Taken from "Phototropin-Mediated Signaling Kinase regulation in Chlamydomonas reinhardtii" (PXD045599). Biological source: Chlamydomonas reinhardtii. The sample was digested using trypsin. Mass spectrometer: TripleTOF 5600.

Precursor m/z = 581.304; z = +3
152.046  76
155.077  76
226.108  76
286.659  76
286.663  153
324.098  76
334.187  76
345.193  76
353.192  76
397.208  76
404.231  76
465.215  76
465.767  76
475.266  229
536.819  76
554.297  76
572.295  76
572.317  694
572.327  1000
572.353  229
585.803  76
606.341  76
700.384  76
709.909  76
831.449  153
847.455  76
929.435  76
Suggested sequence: AAT[Phospho]PPRSPALQPAAASR (probable)
Modifications: phosphorylation on T3 | Chemical formula: C71H121N24O25P | Calculated mass: 1740.8672 Da | Cleavages seen: 6 of 16 | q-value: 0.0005 | Precursor neutral mass: 1740.890 Da | Residues whose order the peaks leave open: A1-T3, P4-A9, A14-R17
Labelled peaks: 286.663 y6^2, 324.098 b3, 404.231 y4, 465.215 b9^2, 475.266 y5, 554.297 y6-18, 572.317 y6, 585.803 b11^2, 606.341 internal-PPRSPA, 700.384 y7, 709.909 y14^2, 831.449 b9-98, 929.435 b9